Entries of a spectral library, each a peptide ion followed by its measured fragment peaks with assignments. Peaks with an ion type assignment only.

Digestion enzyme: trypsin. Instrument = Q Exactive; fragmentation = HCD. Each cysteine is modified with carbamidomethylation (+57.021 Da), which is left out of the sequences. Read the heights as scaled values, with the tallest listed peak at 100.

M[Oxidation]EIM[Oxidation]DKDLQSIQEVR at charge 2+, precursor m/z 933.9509
(175.119 68)(y1) (274.187 37)(y2) (277.085 46)(b2) (326.168 24)(b3-CH4SO) (390.169 77)(b3) (531.287 39)(y4) (731.406 45)(y6) (859.459 34)(y7) (901.950 80)(parent-CH4SO 2+) (972.542 45)(y8)
(1087.575 100)(y9) (1215.675 54)(y10) (1413.727 34)(y12-CH4SO)
How sure: 0.99

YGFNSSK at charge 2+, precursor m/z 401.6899
(120.081 19)(immonium F) (129.103 31)(y1-H2O) (130.087 17)(y1-NH3) (136.076 100)(immonium Y) (147.113 16)(y1) (193.098 5)(a2) (216.134 3)(y2-H2O) (234.146 5)(y2) (319.141 2)(GFN internal) (321.177 10)(y3)
(418.194 4)(y4-NH3) (435.222 7)(y4) (582.290 7)(y5) (622.289 2)(y6-NH3) (639.310 28)(y6)
How sure: 0.99

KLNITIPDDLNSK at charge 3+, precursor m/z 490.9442
(129.103 100)(y1-H2O) (130.087 36)(y1-NH3) (147.113 47)(y1) (216.136 10)(y2-H2O) (234.145 31)(y2) (276.679 18)(b5-H2O 2+) (311.171 15)(NIT-H2O internal) (328.114 66)(PDD internal) (329.180 10)(NIT internal) (331.161 17)(y3-NH3)
(338.217 12)(b3-H2O) (339.201 15)(b3-NH3) (348.189 35)(y3) (356.230 30)(b3) (394.694 60)(y7 2+) (441.200 16)(IPDD internal) (441.319 15)(a4) (461.272 37)(y4) (469.314 36)(b4) (542.367 21)(a5)
(552.351 55)(b5-H2O) (555.241 11)(PDDLN internal) (570.361 48)(b5) (576.299 48)(y5) (665.435 13)(b6-H2O) (683.441 15)(b6) (691.327 68)(y6) (770.371 10)(y7-H2O) (788.379 97)(y7)
How sure: 0.99